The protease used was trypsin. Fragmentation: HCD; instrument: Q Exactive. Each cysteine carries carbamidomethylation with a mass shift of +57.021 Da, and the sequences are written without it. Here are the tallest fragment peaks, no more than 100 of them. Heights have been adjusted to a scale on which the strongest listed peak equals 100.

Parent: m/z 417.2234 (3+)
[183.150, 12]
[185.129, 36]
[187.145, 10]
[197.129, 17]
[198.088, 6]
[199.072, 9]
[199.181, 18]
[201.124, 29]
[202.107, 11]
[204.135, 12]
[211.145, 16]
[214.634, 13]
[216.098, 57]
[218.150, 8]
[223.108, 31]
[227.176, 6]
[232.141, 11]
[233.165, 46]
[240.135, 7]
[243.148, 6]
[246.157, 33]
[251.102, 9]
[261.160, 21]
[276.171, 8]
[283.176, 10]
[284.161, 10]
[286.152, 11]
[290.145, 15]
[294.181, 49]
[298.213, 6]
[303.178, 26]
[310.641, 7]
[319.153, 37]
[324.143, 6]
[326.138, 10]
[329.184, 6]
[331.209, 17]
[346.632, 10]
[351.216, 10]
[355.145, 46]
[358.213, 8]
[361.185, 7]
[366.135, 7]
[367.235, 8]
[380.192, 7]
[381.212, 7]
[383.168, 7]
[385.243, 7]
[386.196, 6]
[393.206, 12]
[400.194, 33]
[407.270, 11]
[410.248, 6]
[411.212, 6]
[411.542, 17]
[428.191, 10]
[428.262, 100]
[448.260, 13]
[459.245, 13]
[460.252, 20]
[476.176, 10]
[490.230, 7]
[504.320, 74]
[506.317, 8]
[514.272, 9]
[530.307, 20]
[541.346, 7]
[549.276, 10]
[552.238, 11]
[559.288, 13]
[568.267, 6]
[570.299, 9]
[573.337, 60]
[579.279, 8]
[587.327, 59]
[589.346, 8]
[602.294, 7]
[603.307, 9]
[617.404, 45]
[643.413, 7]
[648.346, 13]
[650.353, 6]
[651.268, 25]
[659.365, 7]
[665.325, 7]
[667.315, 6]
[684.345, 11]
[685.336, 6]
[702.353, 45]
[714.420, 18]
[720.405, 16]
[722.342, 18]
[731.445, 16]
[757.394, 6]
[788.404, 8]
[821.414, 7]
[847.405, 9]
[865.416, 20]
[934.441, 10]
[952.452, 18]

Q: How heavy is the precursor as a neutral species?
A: The m/z less the proton mass (1.00728), all multiplied by 3, is 1248.648 Da.

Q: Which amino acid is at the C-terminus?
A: Residue: arginine (R).

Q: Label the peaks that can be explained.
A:
y2	303.18
y4	530.31
y5	587.33
y6	702.35
y7	865.42
y8	952.45
b2	185.13
b3	298.21
b4	385.24
y2-NH3	286.15
y3-NH3	400.19
y5-NH3	570.30
y6-H2O	684.35
y7-H2O	847.41
y8-H2O	934.44
b4-H2O	367.24

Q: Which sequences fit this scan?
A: ALLSYDGLNQR - high, 99%
Probably co-isolated: TNLPIFK, 2+, precursor 416.75. Ions: b2 216.10, y2 294.18, b3 329.18, y4 504.32, y5 617.40, y6 731.45